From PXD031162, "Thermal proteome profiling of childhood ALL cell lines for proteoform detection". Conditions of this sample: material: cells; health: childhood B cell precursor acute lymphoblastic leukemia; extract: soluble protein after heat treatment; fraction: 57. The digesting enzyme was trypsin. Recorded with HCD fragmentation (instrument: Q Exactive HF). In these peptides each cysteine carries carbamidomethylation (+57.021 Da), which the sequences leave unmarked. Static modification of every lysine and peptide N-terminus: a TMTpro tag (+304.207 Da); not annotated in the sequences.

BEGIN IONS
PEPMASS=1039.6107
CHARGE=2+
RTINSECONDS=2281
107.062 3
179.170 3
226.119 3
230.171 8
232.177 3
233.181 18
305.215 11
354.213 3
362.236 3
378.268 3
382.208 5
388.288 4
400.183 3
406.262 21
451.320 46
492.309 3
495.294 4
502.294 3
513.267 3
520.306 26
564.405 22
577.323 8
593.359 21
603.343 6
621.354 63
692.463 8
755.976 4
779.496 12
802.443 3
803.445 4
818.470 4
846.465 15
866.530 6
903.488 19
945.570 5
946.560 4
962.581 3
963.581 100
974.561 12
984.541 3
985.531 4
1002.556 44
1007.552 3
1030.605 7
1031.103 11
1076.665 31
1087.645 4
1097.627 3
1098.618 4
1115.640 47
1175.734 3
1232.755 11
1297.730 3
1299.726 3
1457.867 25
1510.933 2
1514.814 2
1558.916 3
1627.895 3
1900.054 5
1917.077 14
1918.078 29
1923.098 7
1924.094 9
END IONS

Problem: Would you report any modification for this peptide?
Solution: Nope.

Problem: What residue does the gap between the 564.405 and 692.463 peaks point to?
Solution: The match is glutamine (Q): gap 128.058, residue mass 128.059.

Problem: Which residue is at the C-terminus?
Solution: K, that is, lysine.

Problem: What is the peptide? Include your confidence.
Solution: TNTPQGVLPSSQLK (99%)

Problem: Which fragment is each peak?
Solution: 963.581 -> y6 | 621.354 -> b3 | 1115.640 -> b8 | 451.320 -> y1 | 1002.556 -> b7 | 1076.665 -> y7 | 520.306 -> b2 | 1457.867 -> y11 | 564.405 -> y2 | 593.359 -> a3 | 406.262 -> b1 | 903.488 -> b6 | 846.465 -> b5 | 974.561 -> a7 | 779.496 -> y4 | 305.215 -> intact tag | 1031.103 -> precursor-NH3²⁺ | 1232.755 -> y9 | 692.463 -> y3 | 1030.605 -> precursor-H2O²⁺ | 603.343 -> b3-H2O | 866.530 -> y5 | 945.570 -> y6-H2O | 382.208 -> internal-PQGV | 818.470 -> a5 | 1098.618 -> b8-NH3 | 985.531 -> b7-NH3 | 1087.645 -> a8 | 946.560 -> y6-NH3 | 495.294 -> internal-PQGVL | 513.267 -> internal-PSSQL | 1175.734 -> y8 | 226.119 -> internal-PQ | 1627.895 -> b13 | 400.183 -> internal-PSSQ | 1097.627 -> b8-H2O | 378.268 -> a1 | 1558.916 -> y12 | 492.309 -> a2 | 1299.726 -> b10 | 984.541 -> b7-H2O | 502.294 -> b2-H2O | 1514.814 -> b12

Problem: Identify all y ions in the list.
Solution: y1, y2, y3, y4, y5, y6, y7, y8, y9, y11 and y12.